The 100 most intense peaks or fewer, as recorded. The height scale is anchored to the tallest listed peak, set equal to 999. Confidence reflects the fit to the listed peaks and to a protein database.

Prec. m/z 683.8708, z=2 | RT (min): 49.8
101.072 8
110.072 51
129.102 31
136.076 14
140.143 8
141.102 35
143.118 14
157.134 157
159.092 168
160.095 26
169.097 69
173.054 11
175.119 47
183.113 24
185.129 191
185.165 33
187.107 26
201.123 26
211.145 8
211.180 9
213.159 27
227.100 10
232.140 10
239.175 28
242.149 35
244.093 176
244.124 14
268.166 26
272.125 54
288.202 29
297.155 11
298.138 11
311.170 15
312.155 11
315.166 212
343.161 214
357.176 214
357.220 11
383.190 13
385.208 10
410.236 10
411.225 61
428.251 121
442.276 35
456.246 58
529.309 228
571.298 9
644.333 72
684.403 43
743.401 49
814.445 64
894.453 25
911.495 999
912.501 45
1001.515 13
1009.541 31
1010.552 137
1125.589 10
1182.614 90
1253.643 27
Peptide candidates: {"IAGDVPAVDSPIGR": "confident, 99%"}
Formula: C59H99N17O20
Calculated monoisotopic mass: 1365.7252 Da
Error: +1.3 ppm
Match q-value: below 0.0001
Precursor neutral mass: 1365.727 Da
Residues whose order the peaks leave open: P11-I12
Fragment assignments:
internal PA-CO 141.102
a(2) 157.134
internal PA 169.097
internal GD 173.054
y(1) 175.119
b(2) 185.129
internal PI 211.145
y(2) 232.140
b(3) 242.149
internal AGD 244.093
internal VPA 268.166
internal GDV 272.125
internal DVP 312.155
internal AGDV 343.161
b(4) 357.176
internal DVPA 383.190
a(5) 428.251
y(4) 442.276
b(5) 456.246
y(5) 529.309
y(6) 644.333
y(7) 743.401
y(8) 814.445
y(9)-NH3 894.453
y(9) 911.495
y(9) M+1 912.501
y(10) 1010.552
y(11) 1125.589
y(12) 1182.614
y(13) 1253.643

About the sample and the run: Organism: Microbacterium sp. The digest was prepared with trypsin. Mass spectrometer: Q Exactive HF.